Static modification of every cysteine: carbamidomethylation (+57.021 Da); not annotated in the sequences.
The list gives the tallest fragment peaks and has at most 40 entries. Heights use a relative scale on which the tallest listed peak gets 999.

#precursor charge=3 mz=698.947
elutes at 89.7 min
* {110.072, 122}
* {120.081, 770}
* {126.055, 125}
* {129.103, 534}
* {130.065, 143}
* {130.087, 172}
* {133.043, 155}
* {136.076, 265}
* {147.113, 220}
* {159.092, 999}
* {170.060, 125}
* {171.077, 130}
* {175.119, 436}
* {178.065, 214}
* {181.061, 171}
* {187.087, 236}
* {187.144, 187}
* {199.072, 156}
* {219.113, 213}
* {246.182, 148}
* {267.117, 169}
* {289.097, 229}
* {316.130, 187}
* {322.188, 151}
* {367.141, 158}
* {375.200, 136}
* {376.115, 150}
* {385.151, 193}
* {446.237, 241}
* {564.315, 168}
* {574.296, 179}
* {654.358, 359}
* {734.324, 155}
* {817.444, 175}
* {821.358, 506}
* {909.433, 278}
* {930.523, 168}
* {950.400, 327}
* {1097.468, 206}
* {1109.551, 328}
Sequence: YMEDMEQAFESCQAAER (near certain, 99%)
Modified residues: only the fixed ones; Calculated monoisotopic mass: 2093.8129 Da; Precursor neutral mass: 2093.819 Da
Marked peaks: 120.081 = F immonium, 821.358 = y7, 175.119 = y1, 950.400 = y8, 136.076 = Y immonium, 446.237 = y4, 1097.468 = y9, 574.296 = y5, 267.117 = a2, 734.324 = y6, 133.043 = C(cam) immonium, 376.115 = int. MED, 375.200 = y3

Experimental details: The sample originates from Mus musculus. Protein cleavage by trypsin. Spectra from Q Exactive HF, fragmentation method HCD.